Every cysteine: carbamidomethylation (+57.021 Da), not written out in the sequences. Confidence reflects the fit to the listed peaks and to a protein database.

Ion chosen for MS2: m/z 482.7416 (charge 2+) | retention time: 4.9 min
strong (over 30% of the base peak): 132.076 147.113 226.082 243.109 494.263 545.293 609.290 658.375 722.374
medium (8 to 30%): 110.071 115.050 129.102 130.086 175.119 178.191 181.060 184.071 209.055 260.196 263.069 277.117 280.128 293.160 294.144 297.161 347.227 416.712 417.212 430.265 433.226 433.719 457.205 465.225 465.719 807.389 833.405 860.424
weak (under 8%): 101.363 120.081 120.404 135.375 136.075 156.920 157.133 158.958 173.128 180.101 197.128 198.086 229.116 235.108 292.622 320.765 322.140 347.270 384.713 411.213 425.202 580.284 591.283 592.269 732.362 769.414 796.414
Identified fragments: 147.113 y1, 260.196 y2, 347.227 y3, 494.263 y4, 609.290 y5, 722.374 y6, 243.109 b2, 129.102 y1-H2O, 130.086 y1-NH3, 430.265 y4-CH4SO, 545.293 y5-CH4SO, 591.283 y5-H2O, 592.269 y5-NH3, 658.375 y6-CH4SO, 833.405 y7-NH3, 416.712 y7-H2O²⁺, 226.082 b2-NH3, 229.116 internal-ID, 263.069 internal-DM[+15.9949]
Rank 1: NQIDM[+15.9949]SLK
Match probability: 0.99
PTMs: oxidation on M5; Chemical formula: C39H69N11O15S; Calculated mass: 963.4695 Da; Precursor error: -0.9 ppm; Explained intensity: 56%; Backbone bonds with an ion: 6 of 7; Order not fixed by the main ion series: N1-Q2

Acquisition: Protein digestion was performed with trypsin. MS used: Orbitrap Fusion Lumos.